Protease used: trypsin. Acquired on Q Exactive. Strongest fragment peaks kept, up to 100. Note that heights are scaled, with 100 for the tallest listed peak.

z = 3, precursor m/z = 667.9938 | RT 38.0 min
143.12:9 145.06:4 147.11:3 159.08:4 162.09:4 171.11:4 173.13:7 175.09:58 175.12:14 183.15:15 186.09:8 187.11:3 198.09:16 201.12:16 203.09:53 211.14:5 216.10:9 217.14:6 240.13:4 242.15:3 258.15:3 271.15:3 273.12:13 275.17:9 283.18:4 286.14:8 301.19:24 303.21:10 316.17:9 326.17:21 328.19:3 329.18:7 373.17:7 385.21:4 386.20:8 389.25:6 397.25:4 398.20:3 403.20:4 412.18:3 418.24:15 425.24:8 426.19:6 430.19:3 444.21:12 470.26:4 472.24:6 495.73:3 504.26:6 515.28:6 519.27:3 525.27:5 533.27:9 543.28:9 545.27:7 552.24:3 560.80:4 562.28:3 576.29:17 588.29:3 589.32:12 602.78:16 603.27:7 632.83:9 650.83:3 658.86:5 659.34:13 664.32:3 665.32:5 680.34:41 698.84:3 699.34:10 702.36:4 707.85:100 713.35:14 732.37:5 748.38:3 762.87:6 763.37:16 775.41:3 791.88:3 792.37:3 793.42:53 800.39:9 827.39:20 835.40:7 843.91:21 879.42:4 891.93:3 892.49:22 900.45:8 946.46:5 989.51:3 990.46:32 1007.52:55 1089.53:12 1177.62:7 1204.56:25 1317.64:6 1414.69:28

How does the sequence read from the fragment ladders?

The precursor sits at m/z 667.9938 with charge 3+, so the neutral mass is 2000.960 Da.

y ions: C-terminus first, starting mass water plus a proton (19.018):
y1 175.12: +156.10 = R
y 519.27: +344.15 = unidentified residues
y 576.29: +57.02 = G
y 713.35: +137.06 = H
y 827.39: +114.04 = N
y 990.46: +163.07 = Y
y 1089.53: +99.07 = V
y 1204.56: +115.03 = D
y 1317.64: +113.08 = L/I
y 1414.69: +97.05 = P
How far from the last y ion to MH+? 587.28 = unidentified residues

We read the b series from the N-terminus, starting from a proton (1.007):
b2 203.09: +202.08 = perhaps A + M, or T + T (order unknown)
b3 316.17: +113.08 = L/I
b4 403.20: +87.03 = S

The complement of y 1414.69 lies 185.08 from b 403.20: perhaps A + N, or G + Q (order unknown)

Combined: [202.08]LS[185.08]PLDVYNHG[344.15]R. These steps give only the mass of each gap. L = Leu or Ile.

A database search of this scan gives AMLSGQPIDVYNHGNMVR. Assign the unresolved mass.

202.08: AM, 202.078 by calculation
185.08: GQ, 185.080 by calculation
344.15: NMV, 344.152 by calculation
The peptide's calculated mass is 2000.956 Da.

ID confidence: almost certain
Peak assignments: 145.06 [int(SG)], 173.13 [int(LS-CO)], 175.09 [a2], 175.12 [y1], 183.15 [int(PI-CO)], 186.09 [int(GQ)], 201.12 [int(LS)], 203.09 [b2], 211.14 [int(PI)], 240.13 [int(LSG-H2O)], 258.15 [int(LSG)], 273.12 [int(SGQ)], 316.17 [b3], 326.17 [int(PID)], 328.19 [int(IDV)], 386.20 [int(LSGQ)], 403.20 [b4], 425.24 [int(PIDV)], 495.73 [y8 2+], 519.27 [y4], 545.27 [y9 2+], 576.29 [y5], 602.78 [y10 2+], 698.84 [y12-H2O 2+], 699.34 [y12-NH3 2+], 707.85 [y12 2+], 713.35 [y6], 762.87 [y13-H2O 2+], 763.37 [y13-NH3 2+], 791.88 [y14-NH3 2+], 792.37 [y14-NH3 2+ iso1], 800.39 [y14 2+], 827.39 [y7], 835.40 [y15-NH3 2+], 843.91 [y15 2+], 891.93 [y16-NH3 2+], 900.45 [y16 2+], 990.46 [y8], 1089.53 [y9], 1204.56 [y10], 1317.64 [y11], 1414.69 [y12]
Likely interfering peptide: ASGIDVIFDDRK (2+, m/z 668.35): 147.11 [y1], 159.08 [b2], 216.10 [b3], 303.21 [y2], 329.18 [b4], 418.24 [y3], 444.21 [b5], 533.27 [y4], 543.28 [b6], 680.34 [y5], 793.42 [y6], 892.49 [y7], 1007.52 [y8], 1177.62 [y10]